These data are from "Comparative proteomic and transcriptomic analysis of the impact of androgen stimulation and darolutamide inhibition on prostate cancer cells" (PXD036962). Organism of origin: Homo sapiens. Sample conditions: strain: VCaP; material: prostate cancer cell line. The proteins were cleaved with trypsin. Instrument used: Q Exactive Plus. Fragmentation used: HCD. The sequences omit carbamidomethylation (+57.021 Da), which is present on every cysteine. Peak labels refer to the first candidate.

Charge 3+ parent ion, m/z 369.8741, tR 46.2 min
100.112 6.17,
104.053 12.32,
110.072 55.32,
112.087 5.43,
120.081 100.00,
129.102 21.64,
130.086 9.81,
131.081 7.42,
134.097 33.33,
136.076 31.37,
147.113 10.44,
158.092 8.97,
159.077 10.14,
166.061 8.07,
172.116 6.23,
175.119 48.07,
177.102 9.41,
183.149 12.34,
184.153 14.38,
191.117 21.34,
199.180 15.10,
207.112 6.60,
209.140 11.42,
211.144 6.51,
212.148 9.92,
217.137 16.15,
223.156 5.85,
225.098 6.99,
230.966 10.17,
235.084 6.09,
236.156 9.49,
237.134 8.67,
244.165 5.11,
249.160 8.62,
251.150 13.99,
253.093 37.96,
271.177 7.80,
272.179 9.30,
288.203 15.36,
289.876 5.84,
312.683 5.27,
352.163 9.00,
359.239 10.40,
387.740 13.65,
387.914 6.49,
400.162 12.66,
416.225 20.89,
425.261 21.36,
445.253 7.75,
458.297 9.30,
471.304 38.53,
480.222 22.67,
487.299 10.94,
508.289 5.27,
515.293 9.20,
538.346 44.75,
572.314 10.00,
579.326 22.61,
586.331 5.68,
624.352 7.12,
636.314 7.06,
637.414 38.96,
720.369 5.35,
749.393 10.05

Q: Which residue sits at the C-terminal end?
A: Arginine [R].

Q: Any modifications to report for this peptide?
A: No, nothing to report.

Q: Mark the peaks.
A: 175.12 (y1+ +R) | 288.20 (y2+ +L) | 425.26 (y3+ +H) | 538.35 (y4+ +L) | 637.41 (y5+ +V) | 387.74 (y6++ +H) | 445.25 (y7++ +D) | 158.09 (y1-NH3+) | 271.18 (y2-NH3+) | 191.12 (a2+) | 352.16 (internal DHV) | 400.16 (internal FDH) | 110.07 (imm H) | 112.09 (imm R-NH3) | 120.08 (imm F)

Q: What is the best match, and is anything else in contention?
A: AFDHVLHLR
P(correct): 99%

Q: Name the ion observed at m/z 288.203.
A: mz=288.203; ion=y2+; description=the last 2 residues (LR), charge 1+